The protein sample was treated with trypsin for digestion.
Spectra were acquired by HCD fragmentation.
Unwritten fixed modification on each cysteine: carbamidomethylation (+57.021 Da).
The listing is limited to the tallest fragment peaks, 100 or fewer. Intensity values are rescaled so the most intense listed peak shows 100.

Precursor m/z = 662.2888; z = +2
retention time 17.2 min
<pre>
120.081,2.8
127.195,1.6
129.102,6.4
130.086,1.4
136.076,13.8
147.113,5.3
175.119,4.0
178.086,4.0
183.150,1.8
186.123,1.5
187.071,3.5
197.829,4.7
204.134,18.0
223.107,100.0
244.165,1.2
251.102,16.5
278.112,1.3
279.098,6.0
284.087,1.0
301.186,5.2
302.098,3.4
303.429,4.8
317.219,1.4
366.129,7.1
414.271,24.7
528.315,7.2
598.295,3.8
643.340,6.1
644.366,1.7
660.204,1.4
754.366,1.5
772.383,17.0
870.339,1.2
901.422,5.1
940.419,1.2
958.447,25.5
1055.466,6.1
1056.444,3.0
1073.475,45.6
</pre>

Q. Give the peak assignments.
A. 147.113 -> y1+ | 204.134 -> y2+ | 317.219 -> y3+ | 414.271 -> y4+ | 528.315 -> y5+ | 643.340 -> y6+ | 772.383 -> y7+ | 901.422 -> y8+ | 958.447 -> y9+ | 1073.475 -> y10+ | 251.102 -> b2+ | 366.129 -> b3+ | 129.102 -> y1-H2O+ | 130.086 -> y1-NH3+ | 186.123 -> y2-H2O+ | 754.366 -> y7-H2O+ | 1055.466 -> y10-H2O+ | 1056.444 -> y10-NH3+ | 223.107 -> a2+ | 187.071 -> int(GE) | 279.098 -> int(YD) | 284.087 -> int(DGE-H2O) | 302.098 -> int(DGE) | 136.076 -> imm Y

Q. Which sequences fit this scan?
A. SYDGEEDNPIGK
Match confidence: firm, 99%